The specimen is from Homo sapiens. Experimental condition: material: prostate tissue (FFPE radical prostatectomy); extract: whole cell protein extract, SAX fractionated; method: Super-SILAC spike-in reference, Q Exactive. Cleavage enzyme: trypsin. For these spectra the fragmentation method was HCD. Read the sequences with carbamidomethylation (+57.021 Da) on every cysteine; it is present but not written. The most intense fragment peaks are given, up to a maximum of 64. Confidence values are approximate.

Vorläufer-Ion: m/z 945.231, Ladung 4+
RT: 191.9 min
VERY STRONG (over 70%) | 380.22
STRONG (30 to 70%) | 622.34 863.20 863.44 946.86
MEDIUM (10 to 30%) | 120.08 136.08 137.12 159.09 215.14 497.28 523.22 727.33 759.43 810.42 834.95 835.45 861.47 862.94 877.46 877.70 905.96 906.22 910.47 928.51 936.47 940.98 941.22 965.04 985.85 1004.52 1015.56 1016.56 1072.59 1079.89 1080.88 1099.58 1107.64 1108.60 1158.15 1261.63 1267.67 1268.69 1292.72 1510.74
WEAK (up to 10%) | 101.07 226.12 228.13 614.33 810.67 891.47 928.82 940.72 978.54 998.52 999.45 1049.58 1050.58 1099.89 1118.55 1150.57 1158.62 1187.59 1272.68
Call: GTGGGPGGPEGGDAEGPITALTFLYLPRPPADPARYPR
How sure: 60%
Not ruled out: other (40%)
Neutral mass: 3776.895 Da
Ion assignments: 120.08 [imm. F], 136.08 [imm. Y], 380.22 [y6++], 523.22 [b8-H2O], 759.43 [y6], 834.95 [y14++], 861.47 [y23+++], 940.72 [precursor-H2O++++], 940.98 [precursor-NH3++++], 941.22 [precursor-NH3++++ isotope], 965.04 [y16++], 1004.52 [y28+++], 1015.56 [y17++], 1079.89 [y30+++], 1158.15 [y20++]